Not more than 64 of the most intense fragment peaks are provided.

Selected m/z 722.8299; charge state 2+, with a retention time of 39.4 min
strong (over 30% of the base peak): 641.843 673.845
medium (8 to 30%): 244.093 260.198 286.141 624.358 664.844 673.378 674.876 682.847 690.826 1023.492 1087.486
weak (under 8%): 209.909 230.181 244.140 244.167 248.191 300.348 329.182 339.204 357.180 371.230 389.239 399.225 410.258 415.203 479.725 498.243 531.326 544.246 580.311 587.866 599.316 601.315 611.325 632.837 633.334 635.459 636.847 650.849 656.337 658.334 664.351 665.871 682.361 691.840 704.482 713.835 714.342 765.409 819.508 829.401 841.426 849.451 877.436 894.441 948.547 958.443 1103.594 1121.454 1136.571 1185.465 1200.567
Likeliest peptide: SRQGS(+79.97)LAM(+15.99)EELK
Reliability: 0.85
Runners-up: S(+79.97)RQGSLAM(+15.99)EELK - 0.15
Theoretical neutral mass: 1443.6429 Da | Mass error: +1.6 ppm | Protein: Leukosialin (SPN, P16150) | Position in protein: 351-362 | Observed mass: 1443.645 Da
Labelled peaks (top candidate): 244.140 (b2), 260.198 (y2), 371.230 (y3-H2O), 389.239 (y3), 415.203 (b8-H3PO4^2), 479.725 (b9-H3PO4^2), 498.243 (b5-H3PO4), 544.246 (b10-H3PO4^2), 611.325 (b6-H3PO4), 673.845 (p-H3PO4^2), 682.361 (b7-H3PO4), 713.835 (p-H2O^2), 714.342 (p-H2O^2 M+1), 829.401 (b8-H3PO4), 849.451 (y7), 958.443 (b9-H3PO4), 1087.486 (b10-H3PO4), 1185.465 (b10), 1200.567 (b11-H3PO4)

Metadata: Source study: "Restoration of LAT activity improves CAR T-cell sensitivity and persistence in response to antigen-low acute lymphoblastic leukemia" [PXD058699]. Sample species: Homo sapiens. Experimental condition: strain: Jurkat (CD22BBz CAR clone) co-incubated with NALM6; material: cells; time: 15 min co-incubation; extract: phosphopeptides (TiO2 and Fe-NTA enrichment); fraction: high pH fraction 11. Enzyme: trypsin. The mass spectrometer used was Q Exactive HF-X, with HCD as the fragmentation method.